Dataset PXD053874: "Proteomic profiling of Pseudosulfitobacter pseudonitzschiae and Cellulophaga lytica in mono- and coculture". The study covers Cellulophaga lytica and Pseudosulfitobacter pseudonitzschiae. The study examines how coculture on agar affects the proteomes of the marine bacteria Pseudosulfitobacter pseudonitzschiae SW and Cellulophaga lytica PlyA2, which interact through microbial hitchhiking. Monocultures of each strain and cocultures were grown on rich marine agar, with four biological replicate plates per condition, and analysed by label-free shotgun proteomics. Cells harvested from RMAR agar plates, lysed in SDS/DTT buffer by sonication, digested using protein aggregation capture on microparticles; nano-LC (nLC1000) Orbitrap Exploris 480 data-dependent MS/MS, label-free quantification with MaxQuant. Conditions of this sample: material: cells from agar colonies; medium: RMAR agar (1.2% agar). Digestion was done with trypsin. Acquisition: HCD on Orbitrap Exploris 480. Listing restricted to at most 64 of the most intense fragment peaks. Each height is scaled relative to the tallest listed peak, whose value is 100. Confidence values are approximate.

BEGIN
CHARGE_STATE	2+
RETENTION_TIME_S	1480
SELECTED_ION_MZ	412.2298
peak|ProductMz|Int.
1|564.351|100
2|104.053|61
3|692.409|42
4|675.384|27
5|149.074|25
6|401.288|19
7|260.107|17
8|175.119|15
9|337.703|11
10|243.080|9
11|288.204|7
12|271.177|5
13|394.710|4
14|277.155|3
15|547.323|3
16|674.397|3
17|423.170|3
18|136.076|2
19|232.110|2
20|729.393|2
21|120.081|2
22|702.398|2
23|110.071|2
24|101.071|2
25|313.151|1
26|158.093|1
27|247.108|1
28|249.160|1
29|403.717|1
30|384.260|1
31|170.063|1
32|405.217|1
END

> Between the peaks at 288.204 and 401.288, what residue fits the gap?
Observed 113.084, residue mass 113.084, matched to leucine or isoleucine (L/I).

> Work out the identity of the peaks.
y1 +R 175.119
y2 +L 288.204
y3 +I 401.288
y4 +Y 564.351
y6 +GA 692.409
b3 +MGA 260.107
b4 +Y 423.170
y1-NH3 158.093
y2-NH3 271.177
y3-NH3 384.260
y4-NH3 547.323
y6-NH3 675.384
a3 232.110
p-NH3(2+) 403.717
int(YI-CO) 249.160
int(YI) 277.155
int(GAYI) 405.217
M immonium 104.053
Y immonium 136.076

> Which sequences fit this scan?
MGAYILR - 0.99

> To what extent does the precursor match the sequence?
We calculate m/z 412.2284, so the error is +3.5 ppm.

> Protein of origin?
Inner membrane ABC transporter permease protein YejB (yejB, A0A221K3I5, Pseudosulfitobacter pseudonitzschiae), residues 1 to 7; number of other genes with the same peptide: 2.

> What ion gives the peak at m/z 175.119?
The annotation at m/z 175.119 is y1, which stands for the last residue (R), charge 1+.

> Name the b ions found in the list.
b3 and b4.